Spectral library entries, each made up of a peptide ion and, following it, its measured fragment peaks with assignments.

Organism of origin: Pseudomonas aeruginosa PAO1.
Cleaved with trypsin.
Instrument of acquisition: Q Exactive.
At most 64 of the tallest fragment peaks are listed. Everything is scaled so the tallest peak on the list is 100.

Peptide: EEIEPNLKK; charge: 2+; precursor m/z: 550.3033
-----
167.081 → 6
168.065 → 2
169.097 → 7
169.134 → 2
172.115 → 2
175.119 → 5
195.076 → 9
197.128 → 6
212.103 → 26 PN internal
213.087 → 12
215.139 → 13 EI-CO internal
217.136 → 7
228.134 → 2 NL internal
231.097 → 28 a2
231.118 → 2
241.082 → 20 b2-H2O
242.186 → 8 LK internal
243.134 → 17 EI internal
257.197 → 3 y2-H2O
259.092 → 32 b2
275.208 → 13 y2
280.165 → 4
284.172 → 1
297.191 → 2
298.174 → 2
300.199 → 2 y5(2+)
308.160 → 2
323.135 → 17
325.151 → 2
325.187 → 27 PNL internal
326.167 → 14
354.166 → 17 b3-H2O
355.715 → 6 y6-H2O(2+)
372.174 → 4 b3
383.201 → 2
388.291 → 7 y3
400.230 → 1
408.224 → 5
436.260 → 4
453.281 → 15 PNLK internal
454.229 → 4 IEPN internal
464.746 → 2
471.291 → 5
476.775 → 2 y8-H2O(2+)
502.333 → 5 y4
518.267 → 2
532.793 → 1
541.297 → 6 precursor-H2O(2+)
543.309 → 2
567.312 → 2
581.374 → 2
582.362 → 2 y5-NH3
599.387 → 100 y5
629.333 → 5
630.336 → 8
710.419 → 23 y6-H2O
728.425 → 20 y6
829.443 → 7
830.458 → 9
831.436 → 7
841.513 → 22 y7
855.450 → 1
929.516 → 5
971.557 → 1
-----
Chance of being right: 99%

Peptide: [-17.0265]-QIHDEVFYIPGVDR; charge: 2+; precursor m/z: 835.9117
-----
155.082 → 6 PG internal
169.097 → 11
175.118 → 52 y1
197.128 → 7 a2
215.138 → 92
225.122 → 12 b2
233.127 → 43
240.133 → 7
243.133 → 90
253.092 → 15 HD internal
261.123 → 12
278.150 → 10
325.149 → 7
334.188 → 10 a3
340.076 → 23
362.184 → 42 b3
363.181 → 8
389.181 → 27
460.251 → 7
477.209 → 48 b4
480.841 → 8
526.256 → 11 y5-NH3
543.287 → 100 y5
578.258 → 11 a5
603.293 → 9
606.250 → 83 b5
656.371 → 26 y6
657.764 → 20
658.270 → 34
658.769 → 44
705.321 → 50 b6
714.810 → 8
819.436 → 48 y7
827.283 → 23
829.284 → 21
852.389 → 32 b7
926.331 → 31
928.357 → 9
966.503 → 73 y8
1015.453 → 12 b8
1037.379 → 11
1056.400 → 12
1065.570 → 32 y9
1184.655 → 13
1194.613 → 23 y10
1195.644 → 12
1217.490 → 10
1219.489 → 14
1309.632 → 35 y11
1314.530 → 36
1316.524 → 56
1317.508 → 10
-----
Chance of being right: 99%

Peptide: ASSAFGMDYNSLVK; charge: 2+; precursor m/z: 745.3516
-----
159.076 → 30 b2
175.119 → 14
183.076 → 5
183.113 → 4 SL-H2O internal
185.091 → 5
191.117 → 8 AF-CO internal
201.123 → 15 SL internal
205.097 → 6 FG internal
210.087 → 45
219.113 → 15 AF internal
226.081 → 3
226.118 → 18
228.097 → 83 b3-H2O
228.118 → 5
229.119 → 4
243.109 → 4
244.092 → 4
246.108 → 20 b3
246.180 → 14 y2
253.130 → 5
254.113 → 5
261.122 → 4
271.140 → 14
276.133 → 4 AFG internal
278.113 → 6 YN internal
281.124 → 7
288.134 → 15 SAF-H2O internal
289.151 → 5 a4
289.187 → 3
299.134 → 54 b4-H2O
304.095 → 4 GMD internal
306.144 → 6 SAF internal
315.166 → 5 NSL internal
317.145 → 15 b4
330.145 → 3
344.145 → 22
345.152 → 5
348.155 → 4
359.266 → 5 y3
375.165 → 7
393.180 → 4
401.182 → 7
436.221 → 4
446.201 → 4 b5-H2O
446.297 → 20 y4
481.109 → 4
489.790 → 6
560.342 → 13 y5
596.349 → 5
613.361 → 7
678.325 → 6
723.401 → 25 y6
760.430 → 16
781.324 → 10
838.429 → 45 y7
877.529 → 34
969.471 → 27 y8
978.572 → 17
1026.491 → 100 y9
1091.642 → 6
1164.650 → 7
1173.561 → 54 y10
1244.600 → 6 y11
1245.620 → 6
-----
Chance of being right: 99%

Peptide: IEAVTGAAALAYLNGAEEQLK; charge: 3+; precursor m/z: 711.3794
-----
157.133 → 5
175.119 → 20
197.129 → 6
201.087 → 6 EA internal
201.123 → 7 VT internal
207.113 → 8
215.138 → 43 a2
243.133 → 71 b2
249.159 → 18
254.150 → 5
256.166 → 6 AAL internal
258.108 → 16 EQ internal
260.196 → 13 y2
271.139 → 6 GAAA internal
272.171 → 46
301.151 → 7 TGAA internal
311.172 → 8
314.170 → 48 b3
354.175 → 8
357.196 → 8
370.245 → 13 y3-H2O
371.229 → 7 y3-NH3
372.189 → 13
385.247 → 8 a4
387.152 → 7 EEQ internal
388.256 → 17 y3
392.713 → 14
413.239 → 7 b4
449.254 → 12
471.255 → 14
485.276 → 19
517.296 → 25 y4
538.298 → 7
556.312 → 8
600.294 → 6
642.347 → 19 b7
646.344 → 26 y5
653.321 → 5
655.377 → 14
671.333 → 14
713.384 → 27 b8
717.383 → 16 y6
742.334 → 7
766.420 → 6 b9-H2O
774.394 → 60 y7
784.419 → 60 b9
798.432 → 6
855.452 → 13
871.424 → 31 y8-NH3
888.439 → 100 y8
897.498 → 15 b10
898.509 → 18
922.426 → 8
968.538 → 14 b11
984.493 → 7 y9-NH3
1001.526 → 50 y9
1094.499 → 5
1147.560 → 14 y10-NH3
1148.576 → 25
1149.594 → 15
1164.597 → 36 y10
1218.594 → 7 y11-NH3
1235.626 → 28 y11
1348.709 → 8 y12
-----
Chance of being right: 99%